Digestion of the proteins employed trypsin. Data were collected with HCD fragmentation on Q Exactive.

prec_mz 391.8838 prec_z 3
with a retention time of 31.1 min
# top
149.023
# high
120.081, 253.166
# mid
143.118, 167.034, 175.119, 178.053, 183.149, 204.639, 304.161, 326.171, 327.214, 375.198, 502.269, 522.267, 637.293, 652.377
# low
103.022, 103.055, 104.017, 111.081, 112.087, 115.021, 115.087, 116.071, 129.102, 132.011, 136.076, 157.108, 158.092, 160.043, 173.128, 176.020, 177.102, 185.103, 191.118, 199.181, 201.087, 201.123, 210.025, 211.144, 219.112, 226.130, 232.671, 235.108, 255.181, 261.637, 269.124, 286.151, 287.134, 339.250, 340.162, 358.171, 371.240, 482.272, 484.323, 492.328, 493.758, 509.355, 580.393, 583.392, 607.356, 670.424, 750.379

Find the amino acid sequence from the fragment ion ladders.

The precursor is at m/z 391.8838, its charge is 3+, and its neutral mass is 1172.630 Da.

Reading the y ions from the C-terminus, with water plus a proton (19.018) as the start:
y1 175.119: +156.101 = R
y2 304.161: +129.042 = E
y3 375.198: +71.037 = A
y4 522.267: +147.069 = F
y5 637.293: +115.026 = D
y6 750.379: +113.086 = L/I
MH+ - last y ion: 423.26 = a gap, not read here

Beginning at a proton (1.007), read the b ions from the N-terminus:
b ion 327.214: +326.207 = a gap, not read here
b ion 652.377: +325.163 = a gap, not read here

Across the two ladders, b 327.214 to the complement of y 750.379: 97.05 = P

That gives <326.207>PLDFAER; these steps do not settle the rest. Mass does not tell L from I, so L stands for either.

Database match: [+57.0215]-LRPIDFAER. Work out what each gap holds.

326.207 = [+57.0215]-LR (calculated 326.207)
Its calculated mass is 1172.630 Da, and the precursor gives 1172.630.

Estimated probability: 85%
Ions assigned: 112.087 (Imm-R-NH3); 120.081 (Imm-F); 143.118 (a1+); 157.108 (y1-H2O+); 158.092 (y1-NH3+); 175.119 (y1+); 261.637 (y4++); 286.151 (y2-H2O+); 287.134 (y2-NH3+); 304.161 (y2+); 326.171 (int PID); 327.214 (b2+); 358.171 (y3-NH3+); 375.198 (y3+); 482.272 (int RPID); 493.758 (y8-NH3++); 502.269 (y8++); 522.267 (y4+); 637.293 (y5+); 652.377 (b5+); 750.379 (y6+)